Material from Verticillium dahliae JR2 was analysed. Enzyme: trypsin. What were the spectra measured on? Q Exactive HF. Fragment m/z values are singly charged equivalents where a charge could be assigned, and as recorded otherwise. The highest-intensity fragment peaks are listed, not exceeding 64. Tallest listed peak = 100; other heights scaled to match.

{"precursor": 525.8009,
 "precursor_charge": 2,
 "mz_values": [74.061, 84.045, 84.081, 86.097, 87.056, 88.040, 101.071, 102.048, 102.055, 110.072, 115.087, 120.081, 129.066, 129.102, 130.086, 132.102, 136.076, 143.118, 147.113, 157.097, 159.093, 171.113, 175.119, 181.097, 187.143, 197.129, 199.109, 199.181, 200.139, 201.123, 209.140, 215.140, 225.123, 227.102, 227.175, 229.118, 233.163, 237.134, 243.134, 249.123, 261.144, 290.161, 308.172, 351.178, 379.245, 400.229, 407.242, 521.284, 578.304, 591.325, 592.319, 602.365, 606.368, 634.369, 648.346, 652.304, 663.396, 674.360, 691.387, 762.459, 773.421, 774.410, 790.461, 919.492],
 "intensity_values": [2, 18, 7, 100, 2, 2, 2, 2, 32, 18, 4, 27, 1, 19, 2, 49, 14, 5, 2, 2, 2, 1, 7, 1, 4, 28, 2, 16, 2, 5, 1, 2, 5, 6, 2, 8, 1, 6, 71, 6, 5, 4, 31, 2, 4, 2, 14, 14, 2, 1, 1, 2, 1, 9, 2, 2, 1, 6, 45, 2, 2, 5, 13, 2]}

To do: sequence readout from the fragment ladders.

A neutral mass of 1049.587 Da follows from the precursor at m/z 525.8009 with charge 2+.

b ladder from the N-terminus, baseline proton = 1.007:
b2 171.113: +170.106 = a mass that would fit A + V, or G + L/I
b3 308.172: +137.059 = H
b4 407.242: +99.070 = V
b5 521.284: +114.042 = N
b6 634.369: +113.085 = L/I
b7 691.387: +57.018 = G
b8 790.461: +99.074 = V
b9 919.492: +129.031 = E
The last b ion falls 113.09 short of MH+ minus water, which corresponds to L/I

Combined: <170.106>HVNLGVEL. These steps give only the mass of each gap. Any L could be I.

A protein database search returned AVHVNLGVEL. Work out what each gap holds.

The gap of 170.106 is AV, calculated 170.106.
Total: 1049.587 Da calculated, 1049.587 Da from the precursor.

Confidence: 99%
Identified fragments: 86.097 is imm. L/I; 243.134 is y_2-H2O; 132.102 is y_1; 691.387 is b_7; 102.055 is imm. E; 308.172 is b_3; 129.102 is int GV-CO; 84.045 is imm. E-H2O; 110.072 is imm. H; 521.284 is b_5; 407.242 is b_4; 790.461 is b_8; 634.369 is b_6; 229.118 is int VE; 674.360 is b_7-NH3; 237.134 is int VH; 201.123 is int VE-CO; 143.118 is a_2; 261.144 is y_2; 290.161 is b_3-H2O; 379.245 is a_4; 773.421 is b_8-NH3; 87.056 is imm. N; 919.492 is b_9; 762.459 is a_8; 351.178 is int HVN; 157.097 is int GV; 209.140 is int VH-CO; 171.113 is b_2; 663.396 is a_7